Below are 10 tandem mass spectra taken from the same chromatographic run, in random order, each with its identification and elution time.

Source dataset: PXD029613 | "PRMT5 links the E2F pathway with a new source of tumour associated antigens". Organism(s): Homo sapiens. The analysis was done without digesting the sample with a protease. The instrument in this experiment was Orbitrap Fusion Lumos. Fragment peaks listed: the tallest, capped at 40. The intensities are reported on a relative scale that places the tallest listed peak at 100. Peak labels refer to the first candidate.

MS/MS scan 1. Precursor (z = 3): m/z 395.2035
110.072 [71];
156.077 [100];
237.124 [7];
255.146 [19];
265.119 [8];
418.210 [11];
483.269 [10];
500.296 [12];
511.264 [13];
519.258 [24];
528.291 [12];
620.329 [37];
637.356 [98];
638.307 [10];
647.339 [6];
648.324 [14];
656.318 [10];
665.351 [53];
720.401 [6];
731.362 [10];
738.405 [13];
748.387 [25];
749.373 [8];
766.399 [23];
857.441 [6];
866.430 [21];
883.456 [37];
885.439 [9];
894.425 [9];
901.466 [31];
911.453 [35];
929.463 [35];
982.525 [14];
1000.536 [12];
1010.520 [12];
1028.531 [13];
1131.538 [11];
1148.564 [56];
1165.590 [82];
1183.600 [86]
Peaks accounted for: 110.072 = imm(H), 156.077 = y1+, 237.124 = internal-TY-CO, 255.146 = y2+, 265.119 = internal-TY, 418.210 = y3+, 500.296 = a4+, 511.264 = b4-NH3+, 519.258 = y4+, 528.291 = b4+, 637.356 = a5+, 638.307 = y5-H2O+, 647.339 = b5-H2O+, 648.324 = b5-NH3+, 656.318 = y5+, 665.351 = b5+, 738.405 = a6+, 748.387 = b6-H2O+, 749.373 = b6-NH3+, 766.399 = b6+, 901.466 = a7+, 911.453 = b7-H2O+, 929.463 = b7+, 1000.536 = a8+, 1010.520 = b8-H2O+, 1028.531 = b8+, 1183.600 = precursor+
ID: KRNEHTYVH (firm)
tR = 21.1 min

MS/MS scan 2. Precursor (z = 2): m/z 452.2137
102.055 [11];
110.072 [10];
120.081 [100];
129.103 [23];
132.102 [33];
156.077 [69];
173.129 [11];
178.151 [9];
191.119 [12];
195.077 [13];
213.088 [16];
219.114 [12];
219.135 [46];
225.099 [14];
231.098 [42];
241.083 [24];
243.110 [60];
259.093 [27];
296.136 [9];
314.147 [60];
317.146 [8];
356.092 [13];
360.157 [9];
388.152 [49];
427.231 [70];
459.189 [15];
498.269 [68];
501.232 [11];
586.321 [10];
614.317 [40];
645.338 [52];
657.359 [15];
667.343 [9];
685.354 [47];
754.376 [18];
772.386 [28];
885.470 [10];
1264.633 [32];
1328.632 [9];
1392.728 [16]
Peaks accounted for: 102.055 = a1+, 110.072 = imm(H), 120.081 = imm(F), 156.077 = y1+, 191.119 = internal-FA-CO, 219.114 = internal-FA, 225.099 = y2-H2O+, 231.098 = a2+, 241.083 = b2-H2O+, 243.110 = y2+, 259.093 = b2+, 296.136 = y3-H2O+, 314.147 = y3+, 388.152 = b3-H2O+, 427.231 = y4+, 459.189 = b4-H2O+, 498.269 = y5+, 645.338 = y6+
ID: EEFALASH (firm)
tR = 47.9 min

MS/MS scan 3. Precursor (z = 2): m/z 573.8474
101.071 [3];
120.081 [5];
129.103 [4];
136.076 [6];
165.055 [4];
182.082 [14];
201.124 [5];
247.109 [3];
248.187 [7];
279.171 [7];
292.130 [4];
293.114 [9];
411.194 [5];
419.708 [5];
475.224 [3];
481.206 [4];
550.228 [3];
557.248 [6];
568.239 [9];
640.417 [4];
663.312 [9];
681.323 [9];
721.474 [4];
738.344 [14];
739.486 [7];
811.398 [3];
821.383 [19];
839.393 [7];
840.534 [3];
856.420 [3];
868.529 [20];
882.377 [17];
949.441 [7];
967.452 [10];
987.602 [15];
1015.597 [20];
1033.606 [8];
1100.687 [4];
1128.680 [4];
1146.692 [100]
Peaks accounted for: 120.081 = imm(F), 279.171 = y2+, 640.417 = b5+, 721.474 = b6-H2O+, 739.486 = b6+, 840.534 = a7+, 868.529 = b7+, 987.602 = a8+, 1015.597 = b8+, 1033.606 = y8+, 1146.692 = precursor+
ID: LLREKVEFL (firm)
Probable second peptide in the scan: DLDHSIGTQY, 2+, precursor 574.76. Ions: 182.082 = y1+, 481.206 = b4+, 568.239 = b5+, 681.323 = b6+, 738.344 = b7+, 839.393 = b8+, 967.452 = b9+
tR = 54.4 min

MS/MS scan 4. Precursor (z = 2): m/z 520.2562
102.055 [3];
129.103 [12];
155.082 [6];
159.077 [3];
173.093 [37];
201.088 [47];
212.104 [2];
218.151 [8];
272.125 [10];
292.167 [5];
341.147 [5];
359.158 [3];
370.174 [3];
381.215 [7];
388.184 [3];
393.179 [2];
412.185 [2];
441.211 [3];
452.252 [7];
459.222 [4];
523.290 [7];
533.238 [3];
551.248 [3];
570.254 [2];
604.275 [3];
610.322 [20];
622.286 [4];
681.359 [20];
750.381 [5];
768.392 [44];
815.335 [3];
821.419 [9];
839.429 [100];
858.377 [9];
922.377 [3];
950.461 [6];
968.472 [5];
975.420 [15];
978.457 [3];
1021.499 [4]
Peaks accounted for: 102.055 = imm(E), 159.077 = internal-AS, 173.093 = a2+, 201.088 = b2+, 218.151 = y2+, 272.125 = b3+, 292.167 = internal-YK, 341.147 = b4-H2O+, 359.158 = b4+, 381.215 = y3+, 393.179 = internal-SAAY, 412.185 = b5-H2O+, 452.252 = y4+, 523.290 = y5+, 570.254 = b7-H2O+, 610.322 = y6+, 681.359 = y7+, 750.381 = y8-H2O+, 768.392 = y8+, 821.419 = y9-H2O+, 839.429 = y9+, 950.461 = b10+, 968.472 = y10+
ID: AEASASAAYKA (firm)
tR = 30.4 min

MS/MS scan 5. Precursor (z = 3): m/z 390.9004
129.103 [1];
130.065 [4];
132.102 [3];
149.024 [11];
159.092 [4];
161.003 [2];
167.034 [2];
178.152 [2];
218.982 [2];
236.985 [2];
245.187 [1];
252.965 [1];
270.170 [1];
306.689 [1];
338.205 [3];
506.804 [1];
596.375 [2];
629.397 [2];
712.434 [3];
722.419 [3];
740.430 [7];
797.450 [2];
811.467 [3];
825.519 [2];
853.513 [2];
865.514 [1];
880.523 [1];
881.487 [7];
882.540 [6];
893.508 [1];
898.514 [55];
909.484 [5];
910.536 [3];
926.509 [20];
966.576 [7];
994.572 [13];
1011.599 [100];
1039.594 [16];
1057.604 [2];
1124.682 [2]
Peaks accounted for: 132.102 = y1+, 159.092 = imm(W), 245.187 = y2+, 306.689 = b5++, 712.434 = a6+, 722.419 = b6-H2O+, 740.430 = b6+, 898.514 = a7+, 909.484 = b7-NH3+, 926.509 = b7+, 1011.599 = a8+, 1039.594 = b8+
ID: RRNGKQWLL (firm)
tR = 35.8 min

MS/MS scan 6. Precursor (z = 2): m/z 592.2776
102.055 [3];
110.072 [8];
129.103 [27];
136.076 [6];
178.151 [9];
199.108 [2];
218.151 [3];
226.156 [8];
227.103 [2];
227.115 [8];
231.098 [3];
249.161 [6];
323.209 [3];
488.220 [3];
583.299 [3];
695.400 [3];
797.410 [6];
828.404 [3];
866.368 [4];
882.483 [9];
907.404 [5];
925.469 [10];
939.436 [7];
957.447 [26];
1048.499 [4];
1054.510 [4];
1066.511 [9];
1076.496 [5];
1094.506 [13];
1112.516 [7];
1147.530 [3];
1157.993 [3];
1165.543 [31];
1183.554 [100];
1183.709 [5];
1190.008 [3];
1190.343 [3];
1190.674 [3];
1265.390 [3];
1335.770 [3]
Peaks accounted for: 102.055 = a1+, 110.072 = imm(H), 227.115 = y2+, 231.098 = a2+, 797.410 = y6+, 828.404 = b6+, 925.469 = y7+, 939.436 = b7-H2O+, 957.447 = b7+, 1054.510 = y8+, 1066.511 = a8+, 1076.496 = b8-H2O+, 1094.506 = b8+, 1183.554 = precursor+
ID: EEQWRVEHA (firm)
tR = 35.0 min

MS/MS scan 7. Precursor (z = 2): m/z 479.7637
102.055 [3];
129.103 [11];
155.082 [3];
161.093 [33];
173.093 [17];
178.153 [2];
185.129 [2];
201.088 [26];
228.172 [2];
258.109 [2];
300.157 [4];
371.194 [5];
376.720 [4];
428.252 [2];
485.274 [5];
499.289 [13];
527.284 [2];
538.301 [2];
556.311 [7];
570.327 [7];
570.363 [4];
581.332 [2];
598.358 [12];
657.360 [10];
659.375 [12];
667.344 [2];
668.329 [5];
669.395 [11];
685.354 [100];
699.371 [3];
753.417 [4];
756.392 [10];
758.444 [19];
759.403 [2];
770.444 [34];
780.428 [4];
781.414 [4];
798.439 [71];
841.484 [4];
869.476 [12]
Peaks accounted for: 102.055 = imm(E), 161.093 = y2+, 173.093 = a2+, 185.129 = internal-LA, 201.088 = b2+, 228.172 = internal-VK, 258.109 = internal-QE, 300.157 = b3+, 371.194 = internal-QEL, 428.252 = b4+, 485.274 = internal-EVKQ, 499.289 = internal-KQEL, 538.301 = b5-H2O+, 556.311 = b5+, 657.360 = a6+, 659.375 = y6+, 667.344 = b6-H2O+, 668.329 = b6-NH3+, 685.354 = b6+, 758.444 = y7+, 770.444 = a7+, 780.428 = b7-H2O+, 781.414 = b7-NH3+, 798.439 = b7+, 841.484 = a8+, 869.476 = b8+
ID: AEVKQELAA (firm)
tR = 34.5 min

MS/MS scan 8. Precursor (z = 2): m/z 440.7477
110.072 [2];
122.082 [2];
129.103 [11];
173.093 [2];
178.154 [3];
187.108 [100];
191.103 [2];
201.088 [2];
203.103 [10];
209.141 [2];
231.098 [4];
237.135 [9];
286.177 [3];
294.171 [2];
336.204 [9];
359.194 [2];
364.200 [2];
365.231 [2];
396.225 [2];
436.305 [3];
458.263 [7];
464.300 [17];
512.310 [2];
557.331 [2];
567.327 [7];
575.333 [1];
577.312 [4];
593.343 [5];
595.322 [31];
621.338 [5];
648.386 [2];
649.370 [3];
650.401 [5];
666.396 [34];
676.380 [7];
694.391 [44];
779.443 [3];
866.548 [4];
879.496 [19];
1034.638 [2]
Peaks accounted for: 110.072 = imm(H), 187.108 = y2+, 203.103 = a2+, 209.141 = internal-VH-CO, 231.098 = b2+, 237.135 = internal-VH, 286.177 = y3+, 336.204 = internal-VHV, 359.194 = b3+, 365.231 = internal-KVH, 396.225 = b7++, 458.263 = b4+, 464.300 = internal-KVHV, 567.327 = a5+, 577.312 = b5-H2O+, 595.322 = b5+, 650.401 = y6+, 666.396 = a6+, 676.380 = b6-H2O+, 694.391 = b6+, 779.443 = y7+
ID: TEKVHVPA (firm)
tR = 29.1 min

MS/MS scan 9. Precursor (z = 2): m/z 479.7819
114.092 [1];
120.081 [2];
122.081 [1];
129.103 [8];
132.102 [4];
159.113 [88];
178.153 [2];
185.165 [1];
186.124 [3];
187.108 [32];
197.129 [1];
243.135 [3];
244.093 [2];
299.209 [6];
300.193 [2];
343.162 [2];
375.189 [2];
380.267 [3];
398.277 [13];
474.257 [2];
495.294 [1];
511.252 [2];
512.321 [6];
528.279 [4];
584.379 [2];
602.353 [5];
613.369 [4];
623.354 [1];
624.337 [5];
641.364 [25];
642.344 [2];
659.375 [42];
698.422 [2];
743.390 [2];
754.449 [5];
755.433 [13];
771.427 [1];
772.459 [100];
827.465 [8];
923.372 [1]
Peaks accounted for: 114.092 = y1-H2O+, 132.102 = y1+, 159.113 = a2+, 186.124 = internal-GK, 187.108 = b2+, 243.135 = y2-H2O+, 244.093 = internal-NE, 299.209 = internal-LGK, 300.193 = b3+, 343.162 = internal-VNE, 375.189 = y3+, 398.277 = internal-VLGK, 474.257 = y4+, 584.379 = b6+, 602.353 = y5+, 641.364 = y6-H2O+, 642.344 = y6-NH3+, 659.375 = y6+, 698.422 = b7+, 754.449 = y7-H2O+, 755.433 = y7-NH3+, 772.459 = y7+, 827.465 = b8+
ID: SVLGKVNEI (firm)
tR = 50.6 min

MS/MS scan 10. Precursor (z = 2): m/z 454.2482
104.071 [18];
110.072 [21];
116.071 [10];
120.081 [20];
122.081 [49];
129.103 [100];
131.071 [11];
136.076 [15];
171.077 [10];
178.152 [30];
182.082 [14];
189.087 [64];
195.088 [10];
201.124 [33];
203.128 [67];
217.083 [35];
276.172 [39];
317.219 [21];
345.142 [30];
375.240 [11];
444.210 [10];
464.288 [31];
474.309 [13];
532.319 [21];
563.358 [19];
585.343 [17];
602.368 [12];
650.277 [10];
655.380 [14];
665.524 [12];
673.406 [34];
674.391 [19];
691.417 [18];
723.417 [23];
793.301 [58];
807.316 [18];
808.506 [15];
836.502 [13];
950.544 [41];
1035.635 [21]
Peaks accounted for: 120.081 = imm(F), 189.087 = a2+, 217.083 = b2+, 317.219 = y3+, 345.142 = b3+, 375.240 = internal-VFK, 444.210 = b4+, 464.288 = y4+, 474.309 = internal-VFKV, 563.358 = y5+, 674.391 = y6-NH3+, 691.417 = y6+
ID: SEQVFKVA (firm)
tR = 44.9 min